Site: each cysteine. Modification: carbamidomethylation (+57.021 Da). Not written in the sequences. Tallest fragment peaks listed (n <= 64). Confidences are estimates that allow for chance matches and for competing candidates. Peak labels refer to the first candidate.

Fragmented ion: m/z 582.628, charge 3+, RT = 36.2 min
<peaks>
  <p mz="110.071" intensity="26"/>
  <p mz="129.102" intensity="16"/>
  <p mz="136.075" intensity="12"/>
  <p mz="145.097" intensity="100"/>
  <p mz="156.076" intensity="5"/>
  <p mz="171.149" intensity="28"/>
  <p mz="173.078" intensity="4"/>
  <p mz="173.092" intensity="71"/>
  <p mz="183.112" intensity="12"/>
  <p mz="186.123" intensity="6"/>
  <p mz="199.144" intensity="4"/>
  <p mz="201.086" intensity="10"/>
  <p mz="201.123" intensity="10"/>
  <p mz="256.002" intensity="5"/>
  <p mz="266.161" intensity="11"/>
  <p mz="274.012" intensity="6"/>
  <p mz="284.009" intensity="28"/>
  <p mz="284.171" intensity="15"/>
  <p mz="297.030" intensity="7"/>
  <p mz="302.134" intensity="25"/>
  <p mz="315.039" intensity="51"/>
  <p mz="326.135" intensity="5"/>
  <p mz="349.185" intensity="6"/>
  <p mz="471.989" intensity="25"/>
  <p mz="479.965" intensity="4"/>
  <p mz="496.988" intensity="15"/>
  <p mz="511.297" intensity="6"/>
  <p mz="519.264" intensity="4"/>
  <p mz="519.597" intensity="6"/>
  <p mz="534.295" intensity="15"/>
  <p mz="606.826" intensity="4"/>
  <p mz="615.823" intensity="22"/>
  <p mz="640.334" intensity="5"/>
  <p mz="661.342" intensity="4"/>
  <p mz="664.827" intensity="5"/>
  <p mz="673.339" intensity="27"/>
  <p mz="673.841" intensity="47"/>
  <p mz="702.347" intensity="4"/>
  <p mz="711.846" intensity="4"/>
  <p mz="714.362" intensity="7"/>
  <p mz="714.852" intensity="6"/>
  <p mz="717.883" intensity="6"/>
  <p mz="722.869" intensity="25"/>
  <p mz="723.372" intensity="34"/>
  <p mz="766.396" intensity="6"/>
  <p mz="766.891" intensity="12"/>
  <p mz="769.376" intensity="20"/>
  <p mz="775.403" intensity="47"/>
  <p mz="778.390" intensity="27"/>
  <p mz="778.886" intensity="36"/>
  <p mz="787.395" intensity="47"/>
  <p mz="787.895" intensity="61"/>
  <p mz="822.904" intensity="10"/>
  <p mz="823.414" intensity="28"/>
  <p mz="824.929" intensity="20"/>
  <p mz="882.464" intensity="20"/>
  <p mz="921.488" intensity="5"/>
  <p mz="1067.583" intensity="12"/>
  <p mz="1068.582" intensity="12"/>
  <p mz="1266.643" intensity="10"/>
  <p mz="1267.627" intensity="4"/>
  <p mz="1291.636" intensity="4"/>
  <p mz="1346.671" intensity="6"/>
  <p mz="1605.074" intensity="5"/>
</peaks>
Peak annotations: 284.171 = y2 | 511.297 = y4 | 640.334 = y5 | 769.376 = y6 | 882.464 = y7 | 1067.583 = y9 | 534.295 = y9(2+) | 615.823 = y10(2+) | 673.339 = y11(2+) | 722.869 = y12(2+) | 787.395 = y13(2+) | 822.904 = y14(2+) | 173.092 = b2 | 302.134 = b3 | 129.102 = y1-H2O | 266.161 = y2-H2O | 606.826 = y10-H2O(2+) | 664.827 = y11-NH3(2+) | 714.362 = y12-NH3(2+) | 778.390 = y13-H2O(2+) | 778.886 = y13-NH3(2+) | 145.097 = a2 | 186.123 = int GK | 201.086 = int AE | 349.185 = int YGK | 110.071 = immonium H | 136.075 = immonium Y | 723.372 = y12(2+) iso1 | 787.895 = y13(2+) iso1 | 1068.582 = y9 iso1
Top hit: TAEVDYGKLEENLHK
Conf.: 99%
Mods: none
Elemental formula: C76H120N20O27
Theoretical neutral mass: 1744.8632 Da
Matched intensity: 61%
Bond coverage: 11 of 14
Protein's organism: Homo sapiens
Residues whose order the peaks leave open: G7-K8, N12-L13, H14-K15

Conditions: Species of origin: Homo sapiens. MS/MS fragmentation: HCD.